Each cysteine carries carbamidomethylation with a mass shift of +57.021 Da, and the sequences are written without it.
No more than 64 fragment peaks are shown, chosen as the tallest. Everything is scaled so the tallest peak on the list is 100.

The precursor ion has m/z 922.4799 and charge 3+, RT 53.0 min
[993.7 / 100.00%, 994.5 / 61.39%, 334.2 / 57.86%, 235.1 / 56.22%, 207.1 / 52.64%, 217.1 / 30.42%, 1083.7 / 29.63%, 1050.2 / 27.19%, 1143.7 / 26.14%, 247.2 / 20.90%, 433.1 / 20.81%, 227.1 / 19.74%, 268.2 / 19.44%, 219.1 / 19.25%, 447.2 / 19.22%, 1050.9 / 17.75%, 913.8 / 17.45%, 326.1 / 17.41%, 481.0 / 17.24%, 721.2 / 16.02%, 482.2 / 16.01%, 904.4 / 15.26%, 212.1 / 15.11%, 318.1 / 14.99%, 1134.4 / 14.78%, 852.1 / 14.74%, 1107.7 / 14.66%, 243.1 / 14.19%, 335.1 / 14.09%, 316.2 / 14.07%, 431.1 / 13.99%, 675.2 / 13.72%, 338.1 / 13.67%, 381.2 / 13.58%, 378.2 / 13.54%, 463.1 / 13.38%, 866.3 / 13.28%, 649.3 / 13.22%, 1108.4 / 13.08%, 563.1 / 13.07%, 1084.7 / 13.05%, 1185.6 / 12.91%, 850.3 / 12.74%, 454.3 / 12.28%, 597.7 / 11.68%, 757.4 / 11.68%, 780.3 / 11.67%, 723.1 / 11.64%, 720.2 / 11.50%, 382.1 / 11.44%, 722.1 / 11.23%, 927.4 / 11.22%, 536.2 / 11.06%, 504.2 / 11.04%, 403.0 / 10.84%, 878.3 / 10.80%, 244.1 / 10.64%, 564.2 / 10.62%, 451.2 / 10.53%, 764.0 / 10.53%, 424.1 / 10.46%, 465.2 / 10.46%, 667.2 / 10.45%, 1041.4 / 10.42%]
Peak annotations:
757.4 → y6
927.4 → y8 +GL
1083.7 → y10 +GV
536.2 → y15+++
993.7 → y19++
1050.2 → y20++ +L
1107.7 → y21++ +D
235.1 → b2 +SF
334.2 → b3 +V
667.2 → b6 +M[Oxidation]AD
780.3 → b7 +L
217.1 → b2-H2O
316.2 → b3-H2O
649.3 → b6-H2O
207.1 → a2
1084.7 → y10 13C
Call: SFVM[Oxidation]ADLPGLIEGAHQGVGLGHQFLR (confidence 0.90)
Calculated mass: 2764.4119 Da
Explained intensity: 39%
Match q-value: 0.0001
From protein: GTPase Obg (obg, P20964)
Protein's organism: Bacillus subtilis

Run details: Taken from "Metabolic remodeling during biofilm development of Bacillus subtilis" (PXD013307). Sample origin: Bacillus subtilis subsp. subtilis NCIB 3610 = ATCC 6051 = DSM 10. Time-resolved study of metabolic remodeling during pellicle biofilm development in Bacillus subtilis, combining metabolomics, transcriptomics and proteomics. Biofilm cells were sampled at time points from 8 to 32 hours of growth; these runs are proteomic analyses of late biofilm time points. Recorded for this sample: strain: NCIB 3610; material: pellicle biofilm cells; time: 28 h. For digestion, trypsin was used. Fragmentation: HCD. The fragment scans are low resolution (about ±0.5 m/z).